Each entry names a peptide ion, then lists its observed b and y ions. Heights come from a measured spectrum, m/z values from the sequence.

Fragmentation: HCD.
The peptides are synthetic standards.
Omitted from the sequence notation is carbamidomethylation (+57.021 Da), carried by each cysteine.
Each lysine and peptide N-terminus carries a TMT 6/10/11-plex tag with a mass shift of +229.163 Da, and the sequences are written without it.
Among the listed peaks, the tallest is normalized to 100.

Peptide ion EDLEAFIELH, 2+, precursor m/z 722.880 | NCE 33
156.077(100) = y1+
934.472(55) = b6+
787.404(49) = b5+
1176.599(45) = b8+
269.161(32) = y2+
1047.556(24) = b7+
716.366(23) = b4+
474.240(15) = b2+
1289.683(10) = b9+
398.203(3) = y3+

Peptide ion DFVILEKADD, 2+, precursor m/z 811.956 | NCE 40
591.334(100) = b3+
345.197(74) = b1+
704.418(63) = b4+
492.266(60) = b2+
677.367(23) = y4+
919.493(23) = y6+
946.545(23) = b6+
817.502(20) = b5+
1032.578(20) = y7+
806.409(19) = y5+
745.437(18) = b9++
652.405(13) = b7++

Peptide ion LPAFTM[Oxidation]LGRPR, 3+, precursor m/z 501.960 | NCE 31
511.344(100) = b3+
343.254(98) = b1+
581.313(83) = y10++
658.413(81) = b4+
272.172(40) = y2+
175.119(34) = y1+
485.294(33) = y4+
759.460(30) = b5+
598.378(22) = y5+
299.693(20) = y5++
616.855(20) = b9++
665.381(17) = b10++
423.734(14) = y7++
906.496(12) = b6+
243.151(8) = y4++
373.211(8) = y6++
745.414(6) = y6+
846.461(5) = y7+
214.640(2) = y3++
440.307(2) = b2+
532.787(2) = y9++

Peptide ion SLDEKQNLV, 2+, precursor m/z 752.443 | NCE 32
637.361(100) = b7++
693.903(94) = b8++
545.313(67) = b3+
580.340(29) = b6++
959.572(27) = y6+
317.202(20) = b1+
516.310(16) = b5++
674.356(16) = b4+
830.530(13) = y5+
430.286(12) = b2+
1074.599(8) = y7+
1187.683(5) = y8+
231.170(4) = y2+
1031.614(2) = b5+
1159.672(1) = b6+

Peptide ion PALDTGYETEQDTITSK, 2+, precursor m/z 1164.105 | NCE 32
626.371(100) = b4+
564.355(50) = y3+
778.487(50) = y5+
376.276(33) = y1+
398.260(33) = b2+
463.308(33) = y2+
511.344(25) = b3+
1076.546(25) = b8+
727.419(17) = b5+
784.440(17) = b6+
947.504(17) = b7+
677.440(8) = y4+
893.514(8) = y6+
1021.573(8) = y7+
1251.663(8) = y9+
1306.636(8) = b10+

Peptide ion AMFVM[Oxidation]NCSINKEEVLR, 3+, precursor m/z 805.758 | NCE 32
175.119(100) = y1+
678.385(64) = b4+
579.316(61) = b3+
301.207(54) = b1+
432.248(43) = b2+
387.271(32) = y3+
795.927(32) = y11++
516.314(25) = y4+
918.979(21) = y13++
1116.657(18) = y7+
558.832(16) = y7++
615.374(16) = y8++
1121.078(16) = b15++
658.890(14) = y9++
738.906(14) = y10++
825.420(12) = b5+
1064.536(12) = b14++
288.203(11) = y2+
501.811(11) = y6++
992.513(11) = y14++
1015.001(11) = b13++
1058.034(11) = y15++
645.357(9) = y5+
1002.615(7) = y6+
1316.774(7) = y9+
950.480(5) = b12++
1229.741(5) = y8+

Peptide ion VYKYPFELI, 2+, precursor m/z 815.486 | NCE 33
693.397(100) = b7++
749.939(50) = b8++
506.815(30) = b4++
628.876(20) = b6++
329.239(16) = b1+
1012.623(8) = b4+
1301.734(7) = y8+
618.350(6) = y5+
849.560(6) = b3+
492.302(4) = b2+
1138.671(4) = y7+
245.186(3) = y2+
781.413(3) = y6+
555.342(2) = b5++
1385.787(1) = b7+